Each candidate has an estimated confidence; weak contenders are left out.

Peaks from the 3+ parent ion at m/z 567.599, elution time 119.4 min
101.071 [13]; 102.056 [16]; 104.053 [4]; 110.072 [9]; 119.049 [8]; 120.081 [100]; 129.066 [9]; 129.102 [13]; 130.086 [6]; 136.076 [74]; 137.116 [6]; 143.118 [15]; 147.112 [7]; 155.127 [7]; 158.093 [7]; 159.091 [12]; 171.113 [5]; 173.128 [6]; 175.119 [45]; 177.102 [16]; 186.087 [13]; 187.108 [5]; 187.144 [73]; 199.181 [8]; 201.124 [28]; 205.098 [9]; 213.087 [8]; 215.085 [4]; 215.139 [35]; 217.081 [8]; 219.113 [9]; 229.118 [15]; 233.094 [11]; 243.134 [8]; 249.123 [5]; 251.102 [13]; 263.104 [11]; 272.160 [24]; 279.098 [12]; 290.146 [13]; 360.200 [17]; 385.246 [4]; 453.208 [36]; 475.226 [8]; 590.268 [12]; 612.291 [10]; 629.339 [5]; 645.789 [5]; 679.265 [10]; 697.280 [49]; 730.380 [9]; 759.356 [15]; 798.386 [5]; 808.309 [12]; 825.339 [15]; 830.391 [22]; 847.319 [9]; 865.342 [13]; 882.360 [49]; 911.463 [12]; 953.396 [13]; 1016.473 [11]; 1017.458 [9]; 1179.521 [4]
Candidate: TLGLFDTAGQEDYDR, probability 99%
Monoisotopic mass: 1699.7689 Da | Intensity explained: 65% | Organism: Homo sapiens | Observed mass: 1699.775 Da | Order taken from the database: T1-L2, F5-T7, E11-D12
Peak labels: 175.119 -> y1; 290.146 -> y2; 453.208 -> y3; 697.280 -> y5; 825.339 -> y6; 882.360 -> y7; 953.396 -> y8; 215.139 -> b2; 272.160 -> b3; 385.246 -> b4; 158.093 -> y1-NH3; 679.265 -> y5-H2O; 808.309 -> y6-NH3; 730.380 -> b7-H2O; 187.144 -> a2; 129.066 -> internal-AG; 143.118 -> internal-LG-CO; 171.113 -> internal-LG; 186.087 -> internal-GQ; 217.081 -> internal-DT; 251.102 -> internal-DY-CO; 263.104 -> internal-FD; 279.098 -> internal-DY; 101.071 -> imm(Q); 102.056 -> imm(E); 120.081 -> imm(F); 136.076 -> imm(Y)

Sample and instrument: The sample was taken from Homo sapiens. Sample conditions: material: prostate tissue, FFPE radical prostatectomy; extract: whole cell protein extract, FASP digest; method: super-SILAC spike-in, SAX fractionation, Q Exactive. Which fragmentation method? HCD.